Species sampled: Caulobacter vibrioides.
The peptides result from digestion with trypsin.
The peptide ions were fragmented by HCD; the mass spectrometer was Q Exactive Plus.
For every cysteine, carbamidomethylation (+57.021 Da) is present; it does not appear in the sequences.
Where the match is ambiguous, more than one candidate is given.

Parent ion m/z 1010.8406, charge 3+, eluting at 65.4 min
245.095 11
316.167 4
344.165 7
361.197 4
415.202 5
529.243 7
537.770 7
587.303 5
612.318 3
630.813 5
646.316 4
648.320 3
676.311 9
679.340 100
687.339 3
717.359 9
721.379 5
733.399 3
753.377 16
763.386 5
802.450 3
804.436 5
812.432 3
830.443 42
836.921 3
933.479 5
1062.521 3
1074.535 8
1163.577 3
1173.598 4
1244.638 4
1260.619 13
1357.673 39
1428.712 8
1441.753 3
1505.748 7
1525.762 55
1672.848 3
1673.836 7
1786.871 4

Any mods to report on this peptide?
Yes. On the peptide: oxidation on M10.

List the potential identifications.
KGMDTLALPM[+15.9949]VANFPAPPTEEASTAIWR (prob. 99%)

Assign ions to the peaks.
| m/z | ion |
|---|---|
| 679.340 | y12^2+ |
| 1525.762 | y14 |
| 830.443 | b8 |
| 1357.673 | y12 |
| 753.377 | b14^2+ |
| 1260.619 | y11 |
| 245.095 | int PM[+15.9949] |
| 676.311 | int PM[+15.9949]VANF |
| 717.359 | b7 |
| 1074.535 | b10 |
| 1428.712 | y13 |
| 1673.836 | b16 |
| 529.243 | int PM[+15.9949]VAN |
| 1505.748 | b14 |
| 344.165 | int PM[+15.9949]V |
| 537.770 | b10^2+ |
| 630.813 | y11^2+ |
| 933.479 | y8 |
| 804.436 | y7 |
| 763.386 | y14^2+ |
| 415.202 | int PM[+15.9949]VA |
| 587.303 | b11^2+ |
| 1244.638 | b12 |
| 361.197 | y2 |
| 646.316 | b6 |
| 1786.871 | y16 |
| 316.167 | int FPA |
| 1173.598 | b11 |
| 836.921 | y15^2+ |
| 1163.577 | y10 |
| 1441.753 | b14-64 |
| 812.432 | b8-18 |
| 1062.521 | y9 |
| 733.399 | y6 |
| 802.450 | a8 |

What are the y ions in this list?
y2, y6, y7, y8, y9, y10, y11, y12, y13, y14, y15 and y16.